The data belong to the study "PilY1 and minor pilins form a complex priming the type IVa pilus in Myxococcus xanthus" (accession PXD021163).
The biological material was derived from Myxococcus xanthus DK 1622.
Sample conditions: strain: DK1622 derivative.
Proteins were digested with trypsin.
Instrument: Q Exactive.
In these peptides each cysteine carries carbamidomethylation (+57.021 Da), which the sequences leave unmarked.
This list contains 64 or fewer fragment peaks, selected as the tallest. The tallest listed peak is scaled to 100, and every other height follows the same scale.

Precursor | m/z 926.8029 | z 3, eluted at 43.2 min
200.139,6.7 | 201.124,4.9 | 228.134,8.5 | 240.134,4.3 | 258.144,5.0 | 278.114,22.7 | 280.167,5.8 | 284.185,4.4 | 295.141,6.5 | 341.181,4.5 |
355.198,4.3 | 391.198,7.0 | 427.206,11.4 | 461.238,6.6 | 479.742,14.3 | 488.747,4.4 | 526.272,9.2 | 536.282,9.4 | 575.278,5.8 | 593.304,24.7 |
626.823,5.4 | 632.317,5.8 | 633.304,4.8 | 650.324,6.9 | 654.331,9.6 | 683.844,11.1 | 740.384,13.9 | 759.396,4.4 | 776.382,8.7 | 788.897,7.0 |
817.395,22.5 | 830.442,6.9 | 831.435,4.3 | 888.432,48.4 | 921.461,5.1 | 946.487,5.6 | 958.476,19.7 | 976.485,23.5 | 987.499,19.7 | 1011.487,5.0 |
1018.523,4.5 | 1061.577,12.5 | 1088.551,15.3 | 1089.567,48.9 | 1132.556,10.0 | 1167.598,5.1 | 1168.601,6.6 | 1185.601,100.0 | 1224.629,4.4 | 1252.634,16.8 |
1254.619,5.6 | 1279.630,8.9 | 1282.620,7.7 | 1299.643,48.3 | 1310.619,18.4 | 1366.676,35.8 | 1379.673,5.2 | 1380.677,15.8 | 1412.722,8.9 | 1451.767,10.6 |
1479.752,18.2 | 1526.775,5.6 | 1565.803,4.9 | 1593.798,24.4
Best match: FRAQESGLSIYNINPTVAYQVHDR
Conf.: confident
Not ruled out: none found
Mods: none
Chemical formula: C123H188N36O38
Calculated monoisotopic mass: 2777.3885 Da
Precursor mass error: -0.6 ppm
Share of listed intensity explained: 82%
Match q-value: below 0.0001
Protein's organism: Myxococcus xanthus
Order not shown by the fragments: F1-E5, S6-S9, H22-R24
Peak identities:
427.21 y_3+
526.27 y_4+
654.33 y_5+
817.40 y_6+
888.43 y_7+
987.50 y_8+
1088.55 y_9+
1185.60 y_10+
593.30 y_10++
1299.64 y_11+
650.32 y_11++
1412.72 y_12+
1526.78 y_13+
632.32 b_5+
976.49 b_9+
488.75 b_9++
1089.57 b_10+
1252.63 b_11+
626.82 b_11++
1366.68 b_12+
683.84 b_12++
1479.75 b_13+
740.38 b_13++
1593.80 b_14+
1167.60 y_10-H2O+
1282.62 y_11-NH3+
958.48 b_9-H2O+
479.74 b_9-H2O++
536.28 b_10-H2O++
788.90 b_14-NH3++
1061.58 a_10+
1224.63 a_11+
1451.77 a_13+
1565.80 a_14+
200.14 internal NI-CO
201.12 internal LS
228.13 internal NI
240.13 internal SGL-H2O
258.14 internal SGL
278.11 internal YN
391.20 internal IYN
1168.60 y_10-H2O+ isotope